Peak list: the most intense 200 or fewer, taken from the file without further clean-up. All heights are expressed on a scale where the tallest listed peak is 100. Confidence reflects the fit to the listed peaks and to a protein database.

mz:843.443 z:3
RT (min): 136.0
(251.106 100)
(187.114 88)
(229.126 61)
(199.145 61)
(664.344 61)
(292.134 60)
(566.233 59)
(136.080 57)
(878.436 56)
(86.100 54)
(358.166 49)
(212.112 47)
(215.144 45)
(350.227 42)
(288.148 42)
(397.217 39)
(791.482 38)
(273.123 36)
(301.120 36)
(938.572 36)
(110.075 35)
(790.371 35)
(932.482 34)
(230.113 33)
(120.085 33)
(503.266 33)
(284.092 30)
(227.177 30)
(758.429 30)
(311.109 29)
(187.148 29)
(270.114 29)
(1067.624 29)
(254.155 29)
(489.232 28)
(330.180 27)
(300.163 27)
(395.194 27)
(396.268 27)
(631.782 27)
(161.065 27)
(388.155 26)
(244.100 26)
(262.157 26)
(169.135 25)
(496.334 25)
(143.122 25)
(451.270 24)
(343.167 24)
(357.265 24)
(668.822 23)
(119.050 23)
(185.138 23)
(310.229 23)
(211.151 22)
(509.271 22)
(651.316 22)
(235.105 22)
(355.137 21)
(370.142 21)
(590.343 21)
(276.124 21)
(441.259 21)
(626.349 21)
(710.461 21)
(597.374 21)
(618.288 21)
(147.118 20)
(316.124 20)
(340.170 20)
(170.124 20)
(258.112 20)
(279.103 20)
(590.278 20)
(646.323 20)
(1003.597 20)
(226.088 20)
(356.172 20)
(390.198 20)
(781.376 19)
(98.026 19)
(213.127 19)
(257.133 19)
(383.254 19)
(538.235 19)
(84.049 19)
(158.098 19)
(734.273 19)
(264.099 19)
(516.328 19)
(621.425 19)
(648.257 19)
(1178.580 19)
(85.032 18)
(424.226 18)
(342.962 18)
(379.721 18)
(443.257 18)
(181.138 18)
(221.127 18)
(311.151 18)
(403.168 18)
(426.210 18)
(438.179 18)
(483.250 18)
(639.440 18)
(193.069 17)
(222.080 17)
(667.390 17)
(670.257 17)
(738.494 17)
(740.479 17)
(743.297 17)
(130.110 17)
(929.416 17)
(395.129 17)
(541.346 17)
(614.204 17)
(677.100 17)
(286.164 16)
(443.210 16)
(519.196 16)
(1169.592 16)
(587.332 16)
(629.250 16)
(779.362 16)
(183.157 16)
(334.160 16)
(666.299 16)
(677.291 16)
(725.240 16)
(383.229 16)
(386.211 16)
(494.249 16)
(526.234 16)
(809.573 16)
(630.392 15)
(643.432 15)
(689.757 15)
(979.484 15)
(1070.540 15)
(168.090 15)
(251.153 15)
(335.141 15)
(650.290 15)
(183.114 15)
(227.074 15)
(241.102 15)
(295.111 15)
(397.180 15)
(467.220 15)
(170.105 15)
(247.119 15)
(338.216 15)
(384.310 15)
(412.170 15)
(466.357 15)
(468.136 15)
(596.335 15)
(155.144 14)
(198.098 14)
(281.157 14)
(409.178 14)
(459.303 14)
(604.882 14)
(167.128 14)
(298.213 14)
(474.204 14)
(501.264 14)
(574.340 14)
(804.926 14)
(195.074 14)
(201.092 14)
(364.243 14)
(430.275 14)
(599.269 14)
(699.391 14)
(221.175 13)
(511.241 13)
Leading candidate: DYPLEGPGQDYLIEDLLTIHVK - 90%
Molecular formula: C116H178N26O37 | Explained intensity: 12% | Backbone bonds with an ion: 10 of 21
Assignments: a2 251.106, imm. Y 136.080, imm. L/I 86.100, y8 938.572, imm. H 110.075, y9 1067.624, b4 489.232, y4 496.334, y6 710.461, y5 597.374, b5 618.288, y1 147.118, b2 279.103, y3 383.254

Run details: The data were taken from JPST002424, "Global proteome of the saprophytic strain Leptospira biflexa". Proteolysis: trypsin. Mass spectrometer: Q Exactive.